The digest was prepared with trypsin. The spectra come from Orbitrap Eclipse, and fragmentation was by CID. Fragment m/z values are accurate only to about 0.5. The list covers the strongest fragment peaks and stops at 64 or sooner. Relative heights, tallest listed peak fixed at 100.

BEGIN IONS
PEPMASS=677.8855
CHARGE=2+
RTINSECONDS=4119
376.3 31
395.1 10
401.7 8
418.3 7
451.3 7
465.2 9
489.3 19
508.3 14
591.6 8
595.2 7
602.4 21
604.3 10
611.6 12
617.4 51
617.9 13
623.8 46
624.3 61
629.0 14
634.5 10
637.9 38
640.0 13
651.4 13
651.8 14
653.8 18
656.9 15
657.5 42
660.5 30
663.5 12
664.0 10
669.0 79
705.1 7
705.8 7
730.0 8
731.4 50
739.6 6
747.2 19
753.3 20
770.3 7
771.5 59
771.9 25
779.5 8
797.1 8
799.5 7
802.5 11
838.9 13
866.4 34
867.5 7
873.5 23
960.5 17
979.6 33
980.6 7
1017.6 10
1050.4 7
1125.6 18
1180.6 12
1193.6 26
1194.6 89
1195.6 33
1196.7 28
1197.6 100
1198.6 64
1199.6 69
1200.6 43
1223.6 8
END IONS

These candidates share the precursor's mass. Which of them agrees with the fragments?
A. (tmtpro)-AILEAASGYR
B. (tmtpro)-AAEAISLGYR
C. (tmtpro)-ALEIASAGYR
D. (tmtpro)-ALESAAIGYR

A
The matched b and y ions number 14 for A, 9 for B, 12 for C and 11 for D.

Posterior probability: 99%
Assignments:
| m/z | ion |
|---|---|
| 669.0 | p-H2O²⁺ |
| 624.3 | y6 |
| 731.4 | b4 |
| 866.4 | y8 |
| 979.6 | y9 |
| 376.3 | b1 |
| 873.5 | b6 |
| 602.4 | b3 |
| 753.3 | y7 |
| 489.3 | b2 |
| 960.5 | b7 |
| 1180.6 | b9 |
| 802.5 | b5 |
| 395.1 | y3 |
| 1017.6 | b8 |
| 465.2 | y4-NH3 |
| 980.6 | y9 iso1 |
| 867.5 | y8 iso1 |